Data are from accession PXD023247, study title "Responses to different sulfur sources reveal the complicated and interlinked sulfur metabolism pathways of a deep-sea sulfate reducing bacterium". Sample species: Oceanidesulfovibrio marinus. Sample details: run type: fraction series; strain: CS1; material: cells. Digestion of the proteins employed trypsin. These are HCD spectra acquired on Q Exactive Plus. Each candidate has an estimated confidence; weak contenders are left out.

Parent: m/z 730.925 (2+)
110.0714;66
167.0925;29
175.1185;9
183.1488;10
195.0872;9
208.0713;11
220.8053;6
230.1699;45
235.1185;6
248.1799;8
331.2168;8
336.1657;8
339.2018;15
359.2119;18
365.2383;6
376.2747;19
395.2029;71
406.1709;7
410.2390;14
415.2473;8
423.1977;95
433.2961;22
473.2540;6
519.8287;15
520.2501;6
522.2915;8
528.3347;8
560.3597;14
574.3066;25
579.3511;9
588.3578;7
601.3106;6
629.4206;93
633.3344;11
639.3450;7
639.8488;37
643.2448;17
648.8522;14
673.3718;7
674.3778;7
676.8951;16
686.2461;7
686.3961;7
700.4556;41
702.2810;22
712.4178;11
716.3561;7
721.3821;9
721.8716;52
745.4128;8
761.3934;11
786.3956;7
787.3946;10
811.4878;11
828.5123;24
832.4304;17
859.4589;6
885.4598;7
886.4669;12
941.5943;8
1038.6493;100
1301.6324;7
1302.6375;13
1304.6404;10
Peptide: DLGHPIQAPVGK[TMT6plex]
Reliability: near certain, 99%
Mods: a TMT 6/10/11-plex tag on K12 | Chemical formula: C63[13C]4H110N17[15N]O18 | Intensity explained: 61% | Protein's organism: Oceanidesulfovibrio marinus
Matched peaks:
110.0714;66 imm(H)
167.0925;29 int. GH-CO
175.1185;9 ?
183.1488;10 ?
195.0872;9 int. GH
208.0713;11 ?
220.8053;6 ?
230.1699;45 intact tag
235.1185;6 int. HP
248.1799;8 ?
331.2168;8 ?
336.1657;8 ?
339.2018;15 int. PIQ
359.2119;18 ?
365.2383;6 ?
376.2747;19 y1
395.2029;71 a4
406.1709;7 ?
410.2390;14 int. PIQA
415.2473;8 ?
423.1977;95 b4
433.2961;22 y2
473.2540;6 ?
519.8287;15 y8++
520.2501;6 b5
522.2915;8 ?
528.3347;8 ?
560.3597;14 ?
574.3066;25 ?
579.3511;9 ?
588.3578;7 y9++
601.3106;6 ?
629.4206;93 y4
633.3344;11 b6
639.3450;7 ?
639.8488;37 ?
643.2448;17 ?
648.8522;14 ?
673.3718;7 ?
674.3778;7 ?
676.8951;16 ?
686.2461;7 ?
686.3961;7 ?
700.4556;41 y5
702.2810;22 ?
712.4178;11 ?
716.3561;7 ?
721.3821;9 ?
721.8716;52 ?
745.4128;8 ?
761.3934;11 b7
786.3956;7 ?
787.3946;10 ?
811.4878;11 y6-NH3
828.5123;24 y6
832.4304;17 b8
859.4589;6 ?
885.4598;7 ?
886.4669;12 ?
941.5943;8 y7
1038.6493;100 y8
1301.6324;7 ?
1302.6375;13 ?
1304.6404;10 ?